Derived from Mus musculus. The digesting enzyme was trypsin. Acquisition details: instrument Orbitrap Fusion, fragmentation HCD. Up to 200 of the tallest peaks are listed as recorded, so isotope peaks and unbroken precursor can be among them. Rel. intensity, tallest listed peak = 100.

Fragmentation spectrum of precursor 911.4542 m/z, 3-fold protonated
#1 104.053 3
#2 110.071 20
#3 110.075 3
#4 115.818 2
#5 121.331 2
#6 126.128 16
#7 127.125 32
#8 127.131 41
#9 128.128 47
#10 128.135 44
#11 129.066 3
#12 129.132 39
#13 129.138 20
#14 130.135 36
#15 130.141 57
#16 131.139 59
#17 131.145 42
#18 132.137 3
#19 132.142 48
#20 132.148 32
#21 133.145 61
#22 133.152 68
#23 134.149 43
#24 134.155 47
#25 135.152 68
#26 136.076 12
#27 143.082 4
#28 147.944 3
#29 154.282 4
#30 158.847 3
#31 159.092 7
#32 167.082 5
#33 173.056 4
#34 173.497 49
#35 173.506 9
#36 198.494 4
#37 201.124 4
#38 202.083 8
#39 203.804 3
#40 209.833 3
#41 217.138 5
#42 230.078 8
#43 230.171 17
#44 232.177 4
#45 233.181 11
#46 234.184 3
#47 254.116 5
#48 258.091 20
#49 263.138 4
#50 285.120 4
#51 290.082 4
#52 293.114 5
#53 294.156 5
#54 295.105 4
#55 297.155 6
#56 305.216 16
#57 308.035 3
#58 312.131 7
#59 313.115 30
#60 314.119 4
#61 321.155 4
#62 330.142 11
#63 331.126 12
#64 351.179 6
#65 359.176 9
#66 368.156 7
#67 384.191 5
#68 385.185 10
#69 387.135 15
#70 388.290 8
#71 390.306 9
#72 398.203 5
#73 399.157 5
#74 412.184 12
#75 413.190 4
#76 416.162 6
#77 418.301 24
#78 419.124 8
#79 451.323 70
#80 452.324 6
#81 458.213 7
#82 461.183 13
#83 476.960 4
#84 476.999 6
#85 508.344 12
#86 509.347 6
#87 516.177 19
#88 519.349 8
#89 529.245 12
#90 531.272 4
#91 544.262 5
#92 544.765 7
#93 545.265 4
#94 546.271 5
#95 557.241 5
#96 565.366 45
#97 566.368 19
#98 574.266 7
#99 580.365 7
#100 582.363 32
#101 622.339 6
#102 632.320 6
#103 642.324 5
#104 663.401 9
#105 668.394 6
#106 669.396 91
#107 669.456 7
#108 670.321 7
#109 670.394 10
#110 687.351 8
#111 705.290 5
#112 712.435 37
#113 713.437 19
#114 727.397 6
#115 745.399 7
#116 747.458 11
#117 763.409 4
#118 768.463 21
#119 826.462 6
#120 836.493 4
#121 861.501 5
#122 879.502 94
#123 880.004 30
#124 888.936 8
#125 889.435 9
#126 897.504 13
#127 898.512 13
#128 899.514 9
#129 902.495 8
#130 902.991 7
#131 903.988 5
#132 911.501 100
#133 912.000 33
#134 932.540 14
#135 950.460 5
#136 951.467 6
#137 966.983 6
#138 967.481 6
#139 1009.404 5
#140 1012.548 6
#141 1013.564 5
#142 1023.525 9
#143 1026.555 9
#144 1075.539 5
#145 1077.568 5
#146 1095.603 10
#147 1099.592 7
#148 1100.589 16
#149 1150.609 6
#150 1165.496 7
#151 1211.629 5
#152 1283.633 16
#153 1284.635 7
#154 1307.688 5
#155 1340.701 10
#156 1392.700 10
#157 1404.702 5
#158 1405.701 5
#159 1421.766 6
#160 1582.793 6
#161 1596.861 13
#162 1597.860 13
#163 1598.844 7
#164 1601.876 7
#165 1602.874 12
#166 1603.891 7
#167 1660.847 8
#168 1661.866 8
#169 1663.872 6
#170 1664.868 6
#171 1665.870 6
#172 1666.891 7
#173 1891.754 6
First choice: AGSNMLLIGVHGPTTPC[Carbamidomethyl]EEVSMK[TMTpro]
Probability correct: 0.90
Calculated monoisotopic mass: 2731.3668 Da; Explained intensity: 58%; Backbone bonds with an ion: 14 of 22; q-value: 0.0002; From protein: Filamin-B (Flnb, Q80X90); Location: 2540-2562; Species: Mus musculus; Residues the ladder does not order: A1-N4, G9-V10, H11-G12, P13-T15, P16-C17
Fragment ions: 451.323 y1, 582.363 y2, 669.396 y3, 768.463 y4, 897.504 y5, 1026.555 y6, 1283.633 y8, 642.324 y8^2, 1582.793 y11, 888.936 y13^2, 966.983 y15^2, 1023.525 y16^2, 330.142 b4, 461.183 b5, 574.266 b6, 687.351 b7, 1150.609 b12, 879.502 y5-H2O, 312.131 b4-H2O, 313.115 b4-NH3, 557.241 b6-NH3, 670.321 b7-NH3, 546.271 a6, 294.156 internal GVH, 351.179 internal GVHG, 359.176 internal NML, 387.135 internal PC[Carbamidomethyl]E, 419.124 internal C[Carbamidomethyl]EE, 516.177 internal PC[Carbamidomethyl]EE, 104.053 imm. M, 110.071 imm. H, 305.216 tag ion, 126.128 reporter ion, 127.125 reporter ion, 127.131 reporter ion, 128.128 reporter ion, 128.135 reporter ion, 129.132 reporter ion, 129.138 reporter ion, 130.135 reporter ion, 130.141 reporter ion, 131.139 reporter ion, 131.145 reporter ion, 132.137 reporter ion, 132.142 reporter ion, 132.148 reporter ion, 133.145 reporter ion, 133.152 reporter ion, 134.149 reporter ion, 134.155 reporter ion, 135.152 reporter ion, 314.119 b4-NH3 13C, 452.324 y1 13C, 670.394 y3 13C, 889.435 y13^2 13C, 898.512 y5 13C, 899.514 y5 13C2, 967.481 y15^2 13C, 1284.635 y8 13C